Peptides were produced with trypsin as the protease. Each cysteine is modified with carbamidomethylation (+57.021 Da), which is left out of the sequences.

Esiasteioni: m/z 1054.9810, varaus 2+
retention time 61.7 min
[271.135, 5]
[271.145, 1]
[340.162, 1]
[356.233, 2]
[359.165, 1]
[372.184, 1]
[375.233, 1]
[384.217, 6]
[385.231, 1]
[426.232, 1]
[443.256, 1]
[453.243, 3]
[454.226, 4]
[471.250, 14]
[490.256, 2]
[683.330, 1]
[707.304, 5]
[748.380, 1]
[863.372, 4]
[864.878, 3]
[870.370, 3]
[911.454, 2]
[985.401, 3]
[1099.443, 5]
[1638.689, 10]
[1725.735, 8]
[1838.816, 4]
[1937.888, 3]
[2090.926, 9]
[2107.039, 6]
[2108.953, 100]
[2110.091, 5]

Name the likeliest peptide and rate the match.
GNVISPDDLVNDYGCDSLR
How sure: 99%

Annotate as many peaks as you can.
precursor = 2108.95, b5 = 471.25, y14 = 1638.69, y15 = 1725.74, b4 = 384.22, y9 = 1099.44, y6 = 707.30, y15^2 = 863.37, b5-NH3 = 454.23, y16 = 1838.82, y8 = 985.40, y7 = 870.37, y17 = 1937.89, b5-H2O = 453.24, b9 = 911.45, y4 = 490.26, y3 = 375.23, a5 = 443.26, b7 = 683.33, b3 = 271.15

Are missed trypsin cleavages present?
The peptide contains none.

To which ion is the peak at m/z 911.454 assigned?
For m/z 911.454, the assignment is b9: the first 9 residues (GNVISPDDL), charge 1+.

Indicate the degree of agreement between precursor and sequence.
The calculated m/z comes out at 1054.9813, for an error of -0.3 ppm.